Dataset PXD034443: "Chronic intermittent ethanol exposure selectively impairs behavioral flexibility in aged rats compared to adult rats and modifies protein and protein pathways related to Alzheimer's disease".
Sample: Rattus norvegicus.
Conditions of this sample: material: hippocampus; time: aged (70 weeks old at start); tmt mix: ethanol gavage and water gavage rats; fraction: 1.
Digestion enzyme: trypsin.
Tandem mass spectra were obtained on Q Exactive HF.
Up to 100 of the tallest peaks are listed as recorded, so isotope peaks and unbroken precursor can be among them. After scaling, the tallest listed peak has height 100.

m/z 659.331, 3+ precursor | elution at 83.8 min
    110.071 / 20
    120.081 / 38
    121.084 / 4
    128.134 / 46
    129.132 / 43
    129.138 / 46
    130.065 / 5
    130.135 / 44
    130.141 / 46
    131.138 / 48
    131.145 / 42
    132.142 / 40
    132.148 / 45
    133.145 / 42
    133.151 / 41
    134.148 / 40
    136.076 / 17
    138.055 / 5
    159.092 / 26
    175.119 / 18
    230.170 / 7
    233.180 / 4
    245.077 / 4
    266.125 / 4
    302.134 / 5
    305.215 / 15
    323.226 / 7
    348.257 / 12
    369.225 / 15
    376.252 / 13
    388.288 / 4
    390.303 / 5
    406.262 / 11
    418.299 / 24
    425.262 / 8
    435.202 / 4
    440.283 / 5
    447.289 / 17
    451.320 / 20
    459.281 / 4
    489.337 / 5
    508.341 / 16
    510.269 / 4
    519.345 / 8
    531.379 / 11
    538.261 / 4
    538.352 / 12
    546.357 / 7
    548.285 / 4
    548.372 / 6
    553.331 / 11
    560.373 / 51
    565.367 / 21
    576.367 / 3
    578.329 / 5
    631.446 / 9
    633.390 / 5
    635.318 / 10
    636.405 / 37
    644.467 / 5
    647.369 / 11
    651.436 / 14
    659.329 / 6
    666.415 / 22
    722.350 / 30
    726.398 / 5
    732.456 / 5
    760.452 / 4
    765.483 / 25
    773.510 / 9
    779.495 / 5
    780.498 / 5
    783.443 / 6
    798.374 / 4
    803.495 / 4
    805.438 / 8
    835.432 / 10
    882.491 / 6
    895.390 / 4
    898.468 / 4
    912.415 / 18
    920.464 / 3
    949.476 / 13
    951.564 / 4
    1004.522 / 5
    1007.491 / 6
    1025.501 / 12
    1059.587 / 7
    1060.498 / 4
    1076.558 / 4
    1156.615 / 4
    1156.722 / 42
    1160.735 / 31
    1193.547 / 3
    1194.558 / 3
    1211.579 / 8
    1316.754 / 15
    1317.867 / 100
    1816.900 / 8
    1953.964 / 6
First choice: (tmtpro)-IFAM(ox)DENLSSIMER 99%
Calculated monoisotopic mass: 1974.9715 Da
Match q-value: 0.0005
Organism: Rattus norvegicus
Observed mass: 1974.971 Da
Order taken from the database: M12-E13
Peaks accounted for:
  175.119 y1 +R
  435.202 y3 +ME
  548.285 y4 +I
  635.318 y5 +S
  722.350 y6 +S
  835.432 y7 +L
  949.476 y8 +N
  1193.547 y10 +DE
  418.299 b1 +(tmtpro)-I
  565.367 b2 +F
  636.405 b3 +A
  783.443 b4 +M(ox)
  898.468 b5 +D
  390.303 a1
  659.329 p 3+
  120.081 F immonium
  305.215 cleaved tag
  128.134 reporter
  129.132 reporter
  129.138 reporter
  130.135 reporter
  130.141 reporter
  131.138 reporter
  131.145 reporter
  132.142 reporter
  132.148 reporter
  133.145 reporter
  133.151 reporter
  134.148 reporter
  121.084 F immonium isotope
  1194.558 y10 isotope